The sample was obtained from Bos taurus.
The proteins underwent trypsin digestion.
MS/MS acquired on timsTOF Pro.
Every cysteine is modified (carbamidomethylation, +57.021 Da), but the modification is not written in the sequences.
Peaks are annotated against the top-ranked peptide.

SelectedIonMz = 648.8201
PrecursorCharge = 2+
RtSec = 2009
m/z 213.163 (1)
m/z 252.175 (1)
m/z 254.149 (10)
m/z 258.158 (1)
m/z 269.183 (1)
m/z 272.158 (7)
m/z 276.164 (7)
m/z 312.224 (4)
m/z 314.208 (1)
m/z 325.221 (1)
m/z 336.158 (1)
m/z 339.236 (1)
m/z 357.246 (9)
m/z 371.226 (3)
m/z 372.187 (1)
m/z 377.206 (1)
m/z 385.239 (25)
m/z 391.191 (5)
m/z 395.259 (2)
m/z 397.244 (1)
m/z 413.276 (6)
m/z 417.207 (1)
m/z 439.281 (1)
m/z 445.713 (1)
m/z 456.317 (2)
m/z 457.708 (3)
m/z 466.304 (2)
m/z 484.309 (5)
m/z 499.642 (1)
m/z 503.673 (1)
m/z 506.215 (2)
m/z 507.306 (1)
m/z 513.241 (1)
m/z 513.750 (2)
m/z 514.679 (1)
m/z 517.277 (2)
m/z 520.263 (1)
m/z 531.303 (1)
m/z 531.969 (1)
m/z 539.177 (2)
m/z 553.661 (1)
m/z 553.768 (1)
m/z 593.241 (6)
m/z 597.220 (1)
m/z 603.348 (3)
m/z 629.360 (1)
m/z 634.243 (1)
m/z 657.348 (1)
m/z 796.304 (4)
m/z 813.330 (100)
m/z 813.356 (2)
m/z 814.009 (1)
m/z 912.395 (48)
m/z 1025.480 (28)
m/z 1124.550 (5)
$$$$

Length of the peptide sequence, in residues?
The peptide is 12 residues long.

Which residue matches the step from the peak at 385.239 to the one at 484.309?
Between the peaks lies a gap of 99.070, matching valine (V), for which the residue mass is 99.068.

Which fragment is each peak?
276.164 (y2+); 391.191 (y3+); 506.215 (y4+); 593.241 (y5+); 813.330 (y7+); 912.395 (y8+); 1025.480 (y9+); 513.241 (y9++); 1124.550 (y10+); 272.158 (b3+); 385.239 (b4+); 484.309 (b5+); 258.158 (y2-H2O+); 796.304 (y7-NH3+); 553.768 (y10-H2O++); 254.149 (b3-H2O+); 466.304 (b5-H2O+); 629.360 (b6-H2O+); 357.246 (a4+); 312.224 (internal-VLV)

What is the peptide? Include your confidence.
ATVLVYGSDDTR (prob. 99%)

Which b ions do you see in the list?
b3, b4 and b5.

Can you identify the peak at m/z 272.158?
m/z 272.158: b3+, the first 3 residues (ATV), charge 1+.

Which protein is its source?
Alpha-L-iduronidase (IDUA, A0AAA9TNQ4), residues 435 to 446.

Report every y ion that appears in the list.
y2, y3, y4, y5, y7, y8, y9 and y10.